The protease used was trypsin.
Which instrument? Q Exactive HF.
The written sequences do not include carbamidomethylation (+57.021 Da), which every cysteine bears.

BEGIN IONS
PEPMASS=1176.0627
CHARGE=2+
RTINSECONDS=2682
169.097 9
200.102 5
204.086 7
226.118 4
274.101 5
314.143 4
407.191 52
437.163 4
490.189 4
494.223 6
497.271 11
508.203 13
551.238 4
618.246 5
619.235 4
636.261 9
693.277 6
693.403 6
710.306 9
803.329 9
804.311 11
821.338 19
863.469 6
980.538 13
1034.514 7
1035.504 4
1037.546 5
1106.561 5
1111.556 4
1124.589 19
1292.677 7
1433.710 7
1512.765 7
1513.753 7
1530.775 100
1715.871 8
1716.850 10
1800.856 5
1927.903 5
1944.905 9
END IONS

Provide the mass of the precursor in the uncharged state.
2350.111 Da, i.e. (m/z − 1.00728) × 2.

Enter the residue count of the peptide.
The peptide is 24 residues long.

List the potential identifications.
SGEYAQGQPPSSKPVSTVGSPAGY - very high, 99%

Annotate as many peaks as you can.
1530.775 y16+ | 407.191 y4+ | 821.338 b8+ | 508.203 b5+ | 804.311 b8-NH3+ | 497.271 int. PPSSK | 803.329 b8-H2O+ | 169.097 int. PA | 1944.905 b20+ | 636.261 b6+ | 1715.871 y18+ | 1433.710 y15+ | 1034.514 y11+ | 1513.753 y16-NH3+ | 1512.765 y16-H2O+ | 494.223 y5+ | 693.277 b7+ | 274.101 b3+ | 200.102 int. AQ | 1800.856 b18+ | 1927.903 b20-NH3+ | 618.246 b6-H2O+ | 314.143 int. QGQ | 551.238 y6+ | 437.163 b4+ | 490.189 b5-H2O+ | 226.118 int. QP | 619.235 b6-NH3+

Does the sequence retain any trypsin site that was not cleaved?
No.

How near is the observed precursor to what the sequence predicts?
The calculated m/z is 1176.0611, so the error is +1.3 ppm.

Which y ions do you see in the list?
y4, y5, y6, y11, y15, y16 and y18.

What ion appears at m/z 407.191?
m/z 407.191 = y4+; the last 4 residues (PAGY), charge 1+.